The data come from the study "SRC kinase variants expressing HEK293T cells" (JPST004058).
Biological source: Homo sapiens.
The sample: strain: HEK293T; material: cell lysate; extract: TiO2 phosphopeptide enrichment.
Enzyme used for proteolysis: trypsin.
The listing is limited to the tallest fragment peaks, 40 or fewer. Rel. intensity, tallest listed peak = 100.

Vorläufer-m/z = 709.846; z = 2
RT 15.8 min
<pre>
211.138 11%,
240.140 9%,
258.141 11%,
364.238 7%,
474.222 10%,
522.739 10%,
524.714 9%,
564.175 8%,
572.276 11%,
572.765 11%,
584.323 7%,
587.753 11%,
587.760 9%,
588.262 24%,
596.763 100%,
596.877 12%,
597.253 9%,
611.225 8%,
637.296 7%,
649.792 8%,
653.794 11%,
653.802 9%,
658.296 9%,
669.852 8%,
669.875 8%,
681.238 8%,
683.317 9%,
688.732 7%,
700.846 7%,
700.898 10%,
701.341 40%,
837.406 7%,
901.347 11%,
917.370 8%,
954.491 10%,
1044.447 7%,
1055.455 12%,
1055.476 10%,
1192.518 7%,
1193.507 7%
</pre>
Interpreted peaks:
1055.455,y8
1192.518,y9 +H
596.763,y9^2+
364.238,b3 +LLH
1044.447,b8
522.739,b8^2+
572.276,b9^2+ +V
258.141,y2-18
587.753,y9-18^2+
700.846,precursor-18^2+
701.341,precursor-17^2+
Call: LLHTQY(ph)HAVEK (confidence 0.90)
Monoisotopic mass: 1417.6755 Da | Share of listed intensity explained: 45% | Backbone bonds with an ion: 4 of 10 | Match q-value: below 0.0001 | Source protein: Cytosolic iron-sulfur assembly component 3 (CIAO3, Q9H6Q4) | Protein's organism: Homo sapiens | Order taken from the database: T4-A8, E10-K11